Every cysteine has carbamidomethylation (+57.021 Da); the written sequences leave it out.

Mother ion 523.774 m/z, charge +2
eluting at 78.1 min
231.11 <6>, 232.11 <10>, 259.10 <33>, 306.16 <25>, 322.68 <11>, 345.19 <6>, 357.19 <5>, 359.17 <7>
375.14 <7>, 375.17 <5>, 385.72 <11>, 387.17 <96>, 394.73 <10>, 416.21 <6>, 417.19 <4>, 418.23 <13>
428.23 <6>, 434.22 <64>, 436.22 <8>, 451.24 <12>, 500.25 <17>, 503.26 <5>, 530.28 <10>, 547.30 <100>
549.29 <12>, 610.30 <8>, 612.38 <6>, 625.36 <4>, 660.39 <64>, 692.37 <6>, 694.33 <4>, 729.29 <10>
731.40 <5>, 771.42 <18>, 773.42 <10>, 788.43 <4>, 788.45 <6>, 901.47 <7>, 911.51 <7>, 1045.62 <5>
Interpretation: (pyro)-QFQILQMR
Confidence: 0.99
Mods: cyclisation to pyroglutamate on the N-terminus; Chemical formula: C47H75N13O12S; Calculated monoisotopic mass: 1045.5379 Da; Intensity explained: 70%; Protein match: DUF4294 domain-containing protein (SAMN05444388_1212, A0A1M5VXC2); Species: Flavobacterium johnsoniae; Residues whose order the peaks leave open: Q1-F2, M7-R8
Peak assignments:
231.11 <6> a2, 232.11 <10> ?, 259.10 <33> b2, 306.16 <25> y2, 322.68 <11> ?, 345.19 <6> ?, 357.19 <5> ?, 359.17 <7> a3
375.14 <7> ?, 375.17 <5> ?, 385.72 <11> ?, 387.17 <96> b3, 394.73 <10> y6^2, 416.21 <6> ?, 417.19 <4> y3-NH3, 418.23 <13> ?
428.23 <6> ?, 434.22 <64> y3, 436.22 <8> ?, 451.24 <12> ?, 500.25 <17> b4, 503.26 <5> ?, 530.28 <10> y4-NH3, 547.30 <100> y4
549.29 <12> ?, 610.30 <8> ?, 612.38 <6> ?, 625.36 <4> ?, 660.39 <64> y5, 692.37 <6> ?, 694.33 <4> ?, 729.29 <10> ?
731.40 <5> ?, 771.42 <18> y6-NH3, 773.42 <10> ?, 788.43 <4> ?, 788.45 <6> y6, 901.47 <7> ?, 911.51 <7> ?, 1045.62 <5> ?

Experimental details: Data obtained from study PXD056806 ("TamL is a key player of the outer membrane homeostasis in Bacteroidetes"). The material is from Flavobacterium johnsoniae. Recorded for this sample: medium: CYE medium. The peptides come from proteins digested with trypsin. The mass spectrometer was timsTOF Pro.